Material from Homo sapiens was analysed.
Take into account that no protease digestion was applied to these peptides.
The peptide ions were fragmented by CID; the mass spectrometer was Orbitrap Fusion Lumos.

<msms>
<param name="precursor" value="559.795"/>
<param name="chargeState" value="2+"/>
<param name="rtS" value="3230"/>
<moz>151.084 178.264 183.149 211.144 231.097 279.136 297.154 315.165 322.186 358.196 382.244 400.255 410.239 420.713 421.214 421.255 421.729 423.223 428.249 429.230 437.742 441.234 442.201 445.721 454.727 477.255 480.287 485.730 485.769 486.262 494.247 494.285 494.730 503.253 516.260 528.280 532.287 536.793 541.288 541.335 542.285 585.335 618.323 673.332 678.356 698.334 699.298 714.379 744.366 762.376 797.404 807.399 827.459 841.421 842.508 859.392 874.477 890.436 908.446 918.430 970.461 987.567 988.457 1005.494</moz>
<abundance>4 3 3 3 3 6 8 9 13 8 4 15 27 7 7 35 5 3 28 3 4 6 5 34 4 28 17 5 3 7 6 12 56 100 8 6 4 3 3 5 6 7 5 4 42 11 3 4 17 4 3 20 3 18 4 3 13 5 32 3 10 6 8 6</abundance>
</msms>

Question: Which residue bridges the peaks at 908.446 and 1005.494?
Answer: The difference is 97.048, which corresponds to proline (P), residue mass 97.053.

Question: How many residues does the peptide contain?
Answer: The peptide is 9 residues long.

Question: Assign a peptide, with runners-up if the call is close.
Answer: LPTEQEVRF
Est. probability: 99%

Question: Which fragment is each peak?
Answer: 183.149 = a2, 211.144 = b2, 231.097 = int(TE), 322.186 = y2, 421.255 = y3, 423.223 = b4-H2O, 441.234 = b4, 445.721 = y7-H2O++, 454.727 = y7++, 477.255 = b8++, 494.247 = y8-H2O++, 503.253 = y8++, 532.287 = y4-H2O, 678.356 = y5, 698.334 = b6, 797.404 = b7, 807.399 = y6, 890.436 = y7-H2O, 908.446 = y7, 1005.494 = y8

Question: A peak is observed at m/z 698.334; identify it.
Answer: That peak, m/z 698.334, is b6: the first 6 residues (LPTEQE), charge 1+.

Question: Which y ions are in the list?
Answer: y2, y3, y5, y6, y7 and y8.

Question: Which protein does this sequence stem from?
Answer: FAD-dependent oxidoreductase domain-containing protein 2 (FOXRED2, Q8IWF2), residues 539 to 547.